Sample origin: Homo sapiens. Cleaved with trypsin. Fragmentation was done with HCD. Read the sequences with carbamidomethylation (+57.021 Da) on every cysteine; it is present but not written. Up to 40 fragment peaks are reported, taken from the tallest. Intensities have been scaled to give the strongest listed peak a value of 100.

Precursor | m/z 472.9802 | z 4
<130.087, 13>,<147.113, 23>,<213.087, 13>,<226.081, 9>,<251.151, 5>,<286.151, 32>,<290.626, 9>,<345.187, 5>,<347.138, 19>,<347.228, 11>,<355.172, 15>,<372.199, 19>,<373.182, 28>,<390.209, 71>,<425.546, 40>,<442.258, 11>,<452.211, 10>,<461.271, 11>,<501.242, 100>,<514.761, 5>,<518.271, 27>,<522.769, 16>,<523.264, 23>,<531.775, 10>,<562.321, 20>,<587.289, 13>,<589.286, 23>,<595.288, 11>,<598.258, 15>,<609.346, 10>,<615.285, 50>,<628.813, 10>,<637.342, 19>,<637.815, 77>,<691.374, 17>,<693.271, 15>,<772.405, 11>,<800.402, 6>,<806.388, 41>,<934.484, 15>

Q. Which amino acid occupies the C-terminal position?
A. Residue: lysine (K).

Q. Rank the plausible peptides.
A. RESQNPDQKDETNSIK
Reliability: confident, 99%

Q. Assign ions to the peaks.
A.
147.113: y1
347.228: y3
461.271: y4
562.321: y5
806.388: y7
934.484: y8
531.775: y9²⁺
589.286: y10²⁺
637.815: y11²⁺
425.546: y11³⁺
286.151: b2
373.182: b3
501.242: b4
615.285: b5
130.087: y1-NH3
522.769: y9-H2O²⁺
523.264: y9-NH3²⁺
628.813: y11-H2O²⁺
355.172: b3-H2O
598.258: b5-NH3
345.187: a3
587.289: a5
213.087: int(PD)

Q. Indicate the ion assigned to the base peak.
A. The m/z 501.242 peak is b4, meaning the first 4 residues (RESQ), charge 1+.

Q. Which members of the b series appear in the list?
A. b2, b3, b4 and b5.

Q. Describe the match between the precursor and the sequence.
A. From the calculated m/z, 472.9803, an error of -0.3 ppm follows.